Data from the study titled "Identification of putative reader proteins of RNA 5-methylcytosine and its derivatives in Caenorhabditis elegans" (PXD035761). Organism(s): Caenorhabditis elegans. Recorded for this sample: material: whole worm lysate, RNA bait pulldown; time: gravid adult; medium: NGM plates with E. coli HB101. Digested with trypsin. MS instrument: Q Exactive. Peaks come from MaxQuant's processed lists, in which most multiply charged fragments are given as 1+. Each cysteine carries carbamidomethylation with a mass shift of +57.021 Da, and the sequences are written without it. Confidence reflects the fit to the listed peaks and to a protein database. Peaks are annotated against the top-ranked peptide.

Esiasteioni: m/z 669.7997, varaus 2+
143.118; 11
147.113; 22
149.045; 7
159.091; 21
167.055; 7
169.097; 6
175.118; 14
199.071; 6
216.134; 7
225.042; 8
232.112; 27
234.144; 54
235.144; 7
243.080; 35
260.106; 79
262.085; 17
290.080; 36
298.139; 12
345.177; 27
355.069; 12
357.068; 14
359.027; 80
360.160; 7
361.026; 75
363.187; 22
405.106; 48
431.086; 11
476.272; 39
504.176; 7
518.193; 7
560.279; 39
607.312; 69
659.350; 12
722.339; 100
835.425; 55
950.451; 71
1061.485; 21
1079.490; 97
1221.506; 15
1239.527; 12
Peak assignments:
| m/z | ion |
|---|---|
| 147.113 | y1+ |
| 234.144 | y2+ |
| 363.187 | y3+ |
| 476.272 | y4+ |
| 607.312 | y5+ |
| 722.339 | y6+ |
| 835.425 | y7+ |
| 950.451 | y8+ |
| 1079.490 | y9+ |
| 1239.527 | y10+ |
| 260.106 | b2+ |
| 504.176 | b4+ |
| 216.134 | y2-H2O+ |
| 345.177 | y3-H2O+ |
| 1061.485 | y9-H2O+ |
| 1221.506 | y10-H2O+ |
| 232.112 | a2+ |
| 262.085 | int(CE-CO) |
| 290.080 | int(CE) |
| 360.160 | int(LN[Deamidated]M) |
| 405.106 | int(CED) |
| 518.193 | int(CEDL) |
Matches:
- VCEDLN[Deamidated]MLESK | 99%
PTMs: deamidation on N6
Molecular formula: C54H91N13O22S2
Calculated monoisotopic mass: 1337.5843 Da
Mass error: +0.4 ppm
Share of listed intensity explained: 69%
Cleavages seen: 10 of 10
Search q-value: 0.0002